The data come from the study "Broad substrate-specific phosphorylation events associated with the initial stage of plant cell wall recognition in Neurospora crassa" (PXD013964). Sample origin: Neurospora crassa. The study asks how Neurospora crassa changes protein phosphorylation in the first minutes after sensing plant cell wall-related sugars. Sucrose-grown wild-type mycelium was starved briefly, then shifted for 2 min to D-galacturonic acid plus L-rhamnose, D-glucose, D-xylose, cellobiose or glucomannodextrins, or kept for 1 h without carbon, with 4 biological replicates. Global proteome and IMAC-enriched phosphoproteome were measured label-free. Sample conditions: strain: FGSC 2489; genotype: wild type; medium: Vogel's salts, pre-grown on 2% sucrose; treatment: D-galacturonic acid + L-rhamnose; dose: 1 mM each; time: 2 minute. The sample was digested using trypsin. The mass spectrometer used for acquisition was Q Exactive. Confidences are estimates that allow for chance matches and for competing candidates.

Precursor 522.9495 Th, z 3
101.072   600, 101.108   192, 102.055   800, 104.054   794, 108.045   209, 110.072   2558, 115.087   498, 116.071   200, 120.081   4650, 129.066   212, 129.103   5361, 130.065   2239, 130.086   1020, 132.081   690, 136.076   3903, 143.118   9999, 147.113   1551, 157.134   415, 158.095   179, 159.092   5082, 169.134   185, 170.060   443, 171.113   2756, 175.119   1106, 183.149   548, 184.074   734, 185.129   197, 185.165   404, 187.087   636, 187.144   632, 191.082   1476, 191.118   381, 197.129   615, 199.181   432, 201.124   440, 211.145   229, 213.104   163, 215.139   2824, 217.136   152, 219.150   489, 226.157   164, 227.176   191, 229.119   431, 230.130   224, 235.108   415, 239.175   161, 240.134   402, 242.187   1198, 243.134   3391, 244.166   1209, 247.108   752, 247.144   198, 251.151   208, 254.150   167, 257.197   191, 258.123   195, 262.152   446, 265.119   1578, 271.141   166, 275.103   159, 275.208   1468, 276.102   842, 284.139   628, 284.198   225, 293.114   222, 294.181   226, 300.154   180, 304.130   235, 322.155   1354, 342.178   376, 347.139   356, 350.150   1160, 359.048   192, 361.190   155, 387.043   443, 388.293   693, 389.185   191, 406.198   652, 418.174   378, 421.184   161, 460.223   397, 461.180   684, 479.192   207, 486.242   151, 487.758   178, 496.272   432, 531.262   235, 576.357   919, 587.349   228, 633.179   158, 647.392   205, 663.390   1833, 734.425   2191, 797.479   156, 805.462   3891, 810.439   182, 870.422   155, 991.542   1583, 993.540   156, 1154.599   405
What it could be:
1) GLLEYWAASGMLKK (prob. 99%)
Modifications: none
Elemental formula: C73H115N17O19S
Error: -0.6 ppm
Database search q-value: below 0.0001
Protein's organism: Neurospora crassa
Precursor neutral mass: 1565.827 Da
Order not fixed by the main ion series: G1-L2, G10-M11
Annotation:
101.108 K immonium
102.055 E immonium
104.054 M immonium
129.103 y1-18
130.086 y1-17
136.076 Y immonium
143.118 a2
147.113 y1
159.092 W immonium
171.113 b2
199.181 internal-LL-28
215.139 internal-LE-28
227.176 internal-LL
230.130 internal-WA-28
242.187 internal-LK
243.134 internal-LE
257.197 y2-18
258.123 internal-WA
265.119 internal-EY-28
275.103 internal-EY-18
275.208 y2
276.102 internal-SGM
284.198 b3
293.114 internal-EY
322.155 internal-YW-28
347.139 internal-ASGM
350.150 internal-YW
388.293 y3
389.185 internal-SGML
406.198 internal-LEY
461.180 internal-EYW-18
479.192 internal-EYW
487.758 y9-17^2+
496.272 y9^2+
576.357 y5
663.390 y6
734.425 y7
805.462 y8
991.542 y9
1154.599 y10